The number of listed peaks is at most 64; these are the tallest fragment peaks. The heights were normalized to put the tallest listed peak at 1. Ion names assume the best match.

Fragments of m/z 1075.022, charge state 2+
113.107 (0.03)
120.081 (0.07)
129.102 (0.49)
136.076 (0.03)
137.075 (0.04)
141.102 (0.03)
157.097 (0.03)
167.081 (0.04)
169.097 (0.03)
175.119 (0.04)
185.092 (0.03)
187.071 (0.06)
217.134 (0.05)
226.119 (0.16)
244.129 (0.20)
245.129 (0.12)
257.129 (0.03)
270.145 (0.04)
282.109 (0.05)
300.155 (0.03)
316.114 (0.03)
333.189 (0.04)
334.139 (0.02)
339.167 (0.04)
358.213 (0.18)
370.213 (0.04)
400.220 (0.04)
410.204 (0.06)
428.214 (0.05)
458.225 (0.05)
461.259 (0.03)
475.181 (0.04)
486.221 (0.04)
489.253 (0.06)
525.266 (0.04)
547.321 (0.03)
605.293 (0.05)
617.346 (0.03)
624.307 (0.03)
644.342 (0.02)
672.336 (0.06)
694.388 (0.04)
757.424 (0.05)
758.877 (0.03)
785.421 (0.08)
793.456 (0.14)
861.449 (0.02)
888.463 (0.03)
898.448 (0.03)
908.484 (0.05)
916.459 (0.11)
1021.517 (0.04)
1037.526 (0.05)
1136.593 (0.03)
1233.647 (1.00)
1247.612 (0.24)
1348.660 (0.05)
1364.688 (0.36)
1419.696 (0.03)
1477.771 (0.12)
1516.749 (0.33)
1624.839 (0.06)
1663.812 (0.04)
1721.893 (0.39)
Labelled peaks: 120.081 -> imm F, 175.119 -> y1, 187.071 -> b2, 270.145 -> internal PAT, 300.155 -> internal EGL, 316.114 -> b3, 358.213 -> internal LFP, 458.225 -> a5, 486.221 -> b5, 624.307 -> y10 2+, 644.342 -> y5-NH3, 757.424 -> y6-NH3, 758.877 -> y13 2+, 1021.517 -> y8, 1247.612 -> y10, 1348.660 -> y11, 1419.696 -> y12, 1516.749 -> y13, 1663.812 -> y14
Hits:
* GEEGLFPATPESC(cam)IEIMLR 99%
Elemental formula: C93H149N23O31S2
Monoisotopic mass: 2148.0231 Da
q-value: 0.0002
Measured neutral mass: 2148.029 Da
Specificity: one end was not made by the enzyme
Order not fixed by the main ion series: G1-E2, G4-L5, P10-E11, S12-L18

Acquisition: The peptides result from digestion with trypsin. Tandem mass spectra were obtained on Orbitrap Exploris 480 by means of HCD fragmentation.